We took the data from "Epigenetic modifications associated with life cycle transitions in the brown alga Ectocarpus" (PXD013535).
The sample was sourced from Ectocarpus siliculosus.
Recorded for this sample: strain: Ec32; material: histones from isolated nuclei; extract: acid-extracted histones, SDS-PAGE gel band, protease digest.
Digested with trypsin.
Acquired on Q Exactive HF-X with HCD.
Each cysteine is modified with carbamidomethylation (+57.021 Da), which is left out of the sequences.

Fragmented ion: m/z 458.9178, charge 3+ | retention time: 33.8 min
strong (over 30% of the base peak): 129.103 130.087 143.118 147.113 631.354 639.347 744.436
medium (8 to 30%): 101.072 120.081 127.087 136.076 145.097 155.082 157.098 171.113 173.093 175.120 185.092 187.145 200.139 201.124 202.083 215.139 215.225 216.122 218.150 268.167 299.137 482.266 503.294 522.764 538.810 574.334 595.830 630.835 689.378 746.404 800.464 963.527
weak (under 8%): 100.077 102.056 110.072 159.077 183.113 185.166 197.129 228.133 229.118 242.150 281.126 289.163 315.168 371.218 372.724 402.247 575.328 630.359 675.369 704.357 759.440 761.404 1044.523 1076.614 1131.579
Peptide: PSNLYSRPELAK
Estimated probability: 99%
Calculated mass: 1373.7303 Da | Precursor mass error: +0.9 ppm | Share of listed intensity explained: 39% | Backbone bonds with an ion: 8 of 11 | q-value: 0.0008 | Neutral mass: 1373.732 Da | Peptide ends: one end was not made by the enzyme | Order not fixed by the main ion series: S6-E9
Fragment ions: immonium E 102.056; y1-H2O 129.103; y1-NH3 130.087; immonium Y 136.076; y1 147.113; a2 157.098; b2 185.092; y2-H2O 200.139; y2-NH3 201.124; y2 218.150; b3-H2O 281.126; b3 299.137; int. SNL 315.168; y8++ 482.266; b9++ 522.764; y9++ 538.810; y10++ 595.830; y11-NH3++ 630.835; y11++ 639.347; y7 800.464; y8 963.527; b9 1044.523; y9 1076.614